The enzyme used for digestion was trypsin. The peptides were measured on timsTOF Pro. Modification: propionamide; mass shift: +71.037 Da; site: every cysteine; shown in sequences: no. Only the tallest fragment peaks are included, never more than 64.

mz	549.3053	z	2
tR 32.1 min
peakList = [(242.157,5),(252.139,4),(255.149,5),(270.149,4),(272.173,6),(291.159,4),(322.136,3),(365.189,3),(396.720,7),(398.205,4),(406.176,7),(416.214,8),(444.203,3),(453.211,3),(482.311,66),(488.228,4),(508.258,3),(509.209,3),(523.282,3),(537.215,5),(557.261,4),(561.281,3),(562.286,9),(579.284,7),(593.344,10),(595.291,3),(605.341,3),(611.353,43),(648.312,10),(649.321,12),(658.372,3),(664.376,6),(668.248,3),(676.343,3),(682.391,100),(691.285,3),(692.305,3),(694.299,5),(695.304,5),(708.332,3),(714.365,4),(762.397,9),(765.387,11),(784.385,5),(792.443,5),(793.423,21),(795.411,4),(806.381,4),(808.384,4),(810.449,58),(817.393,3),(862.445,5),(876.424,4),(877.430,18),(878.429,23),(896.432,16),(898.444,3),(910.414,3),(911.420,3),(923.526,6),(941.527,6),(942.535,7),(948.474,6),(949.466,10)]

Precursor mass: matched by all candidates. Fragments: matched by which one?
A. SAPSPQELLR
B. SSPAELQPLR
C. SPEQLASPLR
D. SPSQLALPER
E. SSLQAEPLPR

SSLQAEPLPR, listed as E. Tally of matched b and y ions: 0 for A, 1 for B, 0 for C, 0 for D and 7 for E.

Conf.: firm, 99%
Explained peaks: 682.391 (y6) | 482.311 (y4) | 810.449 (y7) | 611.353 (y5) | 793.423 (y7-NH3) | 593.344 (y5-H2O) | 416.214 (b4) | 396.720 (y7-H2O^2+) | 272.173 (y2) | 923.526 (y8) | 664.376 (y6-H2O) | 255.149 (y2-NH3) | 792.443 (y7-H2O) | 270.149 (b3-H2O) | 398.205 (b4-H2O)